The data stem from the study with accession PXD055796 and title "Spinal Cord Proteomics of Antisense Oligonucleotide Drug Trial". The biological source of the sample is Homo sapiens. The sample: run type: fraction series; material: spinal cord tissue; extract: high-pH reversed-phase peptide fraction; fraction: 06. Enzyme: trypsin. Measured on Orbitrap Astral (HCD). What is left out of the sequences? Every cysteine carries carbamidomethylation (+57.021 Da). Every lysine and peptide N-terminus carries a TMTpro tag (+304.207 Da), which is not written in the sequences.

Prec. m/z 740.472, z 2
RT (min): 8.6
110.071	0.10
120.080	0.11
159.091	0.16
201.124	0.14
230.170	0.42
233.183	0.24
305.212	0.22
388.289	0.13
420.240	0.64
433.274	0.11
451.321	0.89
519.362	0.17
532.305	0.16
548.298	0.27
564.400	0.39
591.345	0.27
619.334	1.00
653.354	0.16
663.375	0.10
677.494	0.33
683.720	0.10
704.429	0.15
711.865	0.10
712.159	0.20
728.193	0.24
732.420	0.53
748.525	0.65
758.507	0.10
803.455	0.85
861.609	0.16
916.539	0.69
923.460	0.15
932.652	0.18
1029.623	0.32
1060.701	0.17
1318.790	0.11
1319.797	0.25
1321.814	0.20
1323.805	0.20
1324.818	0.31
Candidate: DQAIALLK
Match probability: 99%
Runners-up: -
Mods: only the fixed ones | Formula: C55[13C]14H120N12[15N]4O18 | Calculated mass: 1478.9318 Da | Intensity explained: 66% | Cleavages seen: 7 of 7 | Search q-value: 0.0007 | Neutral mass: 1478.929 Da | Residues whose order the peaks leave open: none
Identified fragments:
110.071	0.10 [none]
120.080	0.11 [none]
159.091	0.16 [none]
201.124	0.14 [none]
230.170	0.42 [none]
233.183	0.24 [none]
305.212	0.22 [whole tag]
388.289	0.13 [none]
420.240	0.64 [b1]
433.274	0.11 [none]
451.321	0.89 [y1]
519.362	0.17 [none]
532.305	0.16 [none]
548.298	0.27 [b2]
564.400	0.39 [y2]
591.345	0.27 [a3]
619.334	1.00 [b3]
653.354	0.16 [none]
663.375	0.10 [none]
677.494	0.33 [y3]
683.720	0.10 [none]
704.429	0.15 [a4]
711.865	0.10 [none]
712.159	0.20 [none]
728.193	0.24 [none]
732.420	0.53 [b4]
748.525	0.65 [y4]
758.507	0.10 [none]
803.455	0.85 [b5]
861.609	0.16 [y5]
916.539	0.69 [b6]
923.460	0.15 [none]
932.652	0.18 [y6]
1029.623	0.32 [b7]
1060.701	0.17 [y7]
1318.790	0.11 [none]
1319.797	0.25 [none]
1321.814	0.20 [none]
1323.805	0.20 [none]
1324.818	0.31 [none]